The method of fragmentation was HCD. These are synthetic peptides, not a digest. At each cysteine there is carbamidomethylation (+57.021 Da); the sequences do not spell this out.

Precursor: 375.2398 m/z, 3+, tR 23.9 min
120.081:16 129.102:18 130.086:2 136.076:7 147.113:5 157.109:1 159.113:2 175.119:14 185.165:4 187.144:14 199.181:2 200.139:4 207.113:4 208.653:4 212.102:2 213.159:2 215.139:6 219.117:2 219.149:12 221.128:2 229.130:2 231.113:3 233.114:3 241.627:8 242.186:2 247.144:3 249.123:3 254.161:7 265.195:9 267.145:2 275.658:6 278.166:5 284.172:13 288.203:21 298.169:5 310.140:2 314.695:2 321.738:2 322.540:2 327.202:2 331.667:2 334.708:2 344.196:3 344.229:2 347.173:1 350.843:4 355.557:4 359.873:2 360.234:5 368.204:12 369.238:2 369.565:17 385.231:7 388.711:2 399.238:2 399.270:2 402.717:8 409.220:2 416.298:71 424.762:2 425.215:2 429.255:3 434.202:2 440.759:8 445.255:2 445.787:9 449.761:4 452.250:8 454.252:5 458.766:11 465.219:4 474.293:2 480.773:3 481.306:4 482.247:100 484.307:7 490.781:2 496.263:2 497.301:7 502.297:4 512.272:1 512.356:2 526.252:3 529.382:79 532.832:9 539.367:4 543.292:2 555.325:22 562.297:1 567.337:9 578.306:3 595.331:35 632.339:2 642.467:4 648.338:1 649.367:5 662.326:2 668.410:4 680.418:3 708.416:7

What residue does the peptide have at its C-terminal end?
Arginine (R)

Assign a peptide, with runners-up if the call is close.
  RPNNILKLR [near certain, 99%]

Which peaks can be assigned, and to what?
157.109 is y_1-H2O+; 175.119 is y_1+; 200.139 is y_3-NH3++; 208.653 is y_3++; 212.102 is internal PN; 233.114 is b_4-NH3++; 241.627 is b_4++; 242.186 is internal LK; 254.161 is b_2+; 265.195 is y_4++; 288.203 is y_2+; 298.169 is b_5++; 321.738 is y_5++; 368.204 is b_3+; 369.238 is precursor-H2O+++; 369.565 is precursor-NH3+++; 399.270 is y_3-NH3+; 416.298 is y_3+; 454.252 is a_4+; 465.219 is b_4-NH3+; 482.247 is b_4+; 484.307 is y_8++; 512.356 is y_4-NH3+; 529.382 is y_4+; 567.337 is a_5+; 578.306 is b_5-NH3+; 595.331 is b_5+; 642.467 is y_5+; 680.418 is a_6+; 708.416 is b_6+

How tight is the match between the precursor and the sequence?
Expected m/z 375.2401; deviation -0.9 ppm.

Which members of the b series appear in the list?
b2, b3, b4, b5 and b6.